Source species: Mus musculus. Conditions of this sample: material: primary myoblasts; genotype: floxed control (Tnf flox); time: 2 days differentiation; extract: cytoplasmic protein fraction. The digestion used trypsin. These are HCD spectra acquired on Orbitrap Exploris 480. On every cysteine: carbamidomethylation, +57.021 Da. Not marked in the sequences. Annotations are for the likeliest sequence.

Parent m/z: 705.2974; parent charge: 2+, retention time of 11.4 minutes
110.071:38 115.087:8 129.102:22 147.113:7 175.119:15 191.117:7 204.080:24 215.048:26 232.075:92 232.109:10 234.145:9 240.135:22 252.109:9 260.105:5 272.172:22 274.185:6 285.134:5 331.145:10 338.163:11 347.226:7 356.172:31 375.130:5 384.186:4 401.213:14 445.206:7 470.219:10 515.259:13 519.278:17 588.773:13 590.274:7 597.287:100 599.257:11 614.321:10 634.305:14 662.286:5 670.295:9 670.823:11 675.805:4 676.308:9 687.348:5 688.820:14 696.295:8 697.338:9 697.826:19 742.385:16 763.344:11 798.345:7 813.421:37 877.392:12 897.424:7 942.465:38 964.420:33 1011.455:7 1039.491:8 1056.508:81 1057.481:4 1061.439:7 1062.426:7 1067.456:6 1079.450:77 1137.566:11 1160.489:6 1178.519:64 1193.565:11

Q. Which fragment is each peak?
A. {"147.11": "y1", "234.15": "y2", "347.23": "y3", "519.28": "y5", "634.31": "y6", "763.34": "y7", "877.39": "y8", "964.42": "y9", "1079.45": "y10", "1178.52": "y11", "232.08": "b2", "331.15": "b3", "129.10": "y1-H2O", "1061.44": "y10-H2O", "1062.43": "y10-NH3", "204.08": "a2", "696.30": "p-H2O++"}

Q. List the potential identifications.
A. ACVDSNEN[+0.9840]GDLSK
Est. probability: 0.99